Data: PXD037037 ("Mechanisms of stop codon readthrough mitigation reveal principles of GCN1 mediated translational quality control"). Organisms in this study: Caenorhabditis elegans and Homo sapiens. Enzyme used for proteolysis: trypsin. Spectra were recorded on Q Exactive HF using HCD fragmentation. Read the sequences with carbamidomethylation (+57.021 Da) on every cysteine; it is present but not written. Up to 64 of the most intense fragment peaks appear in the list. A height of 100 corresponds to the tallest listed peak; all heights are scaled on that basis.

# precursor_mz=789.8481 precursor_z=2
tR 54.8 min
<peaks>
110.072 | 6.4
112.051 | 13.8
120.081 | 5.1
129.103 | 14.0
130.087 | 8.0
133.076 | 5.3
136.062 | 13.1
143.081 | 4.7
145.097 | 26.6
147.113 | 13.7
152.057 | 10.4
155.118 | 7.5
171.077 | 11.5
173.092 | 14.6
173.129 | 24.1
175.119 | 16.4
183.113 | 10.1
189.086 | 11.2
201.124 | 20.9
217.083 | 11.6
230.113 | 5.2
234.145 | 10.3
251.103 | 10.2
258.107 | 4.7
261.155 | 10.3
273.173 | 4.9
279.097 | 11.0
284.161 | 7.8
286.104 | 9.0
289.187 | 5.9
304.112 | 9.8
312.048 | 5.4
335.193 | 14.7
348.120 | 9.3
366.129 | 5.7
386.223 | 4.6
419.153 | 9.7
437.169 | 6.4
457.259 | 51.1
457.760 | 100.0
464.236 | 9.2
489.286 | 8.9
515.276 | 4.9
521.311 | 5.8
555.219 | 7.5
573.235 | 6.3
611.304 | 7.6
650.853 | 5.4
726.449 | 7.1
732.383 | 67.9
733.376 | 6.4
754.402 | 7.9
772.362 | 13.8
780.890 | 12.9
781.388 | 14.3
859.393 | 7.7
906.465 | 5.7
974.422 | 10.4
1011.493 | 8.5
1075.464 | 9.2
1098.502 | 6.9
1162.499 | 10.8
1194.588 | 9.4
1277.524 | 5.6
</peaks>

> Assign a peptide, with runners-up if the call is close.
LSTDSTDTM[+15.9949]FETSK (prob. 0.99)

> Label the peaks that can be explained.
147.113 y1+ +K; 234.145 y2+ +S; 335.193 y3+ +T; 464.236 y4+ +E; 611.304 y5+ +F; 859.393 y7+ +TM[+15.9949]; 974.422 y8+ +D; 1075.464 y9+ +T; 1162.499 y10+ +S; 1277.524 y11+ +D; 201.124 b2+ +LS; 129.103 y1-H2O+; 130.087 y1-NH3+; 1098.502 y10-CH4SO+; 573.235 y10-NH3++; 183.113 b2-H2O+; 284.161 b3-H2O+; 173.129 a2+; 286.104 int(STD-H2O); 304.112 int(STD); 120.081 Imm-F

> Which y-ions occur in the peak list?
y1, y2, y3, y4, y5, y7, y8, y9, y10 and y11.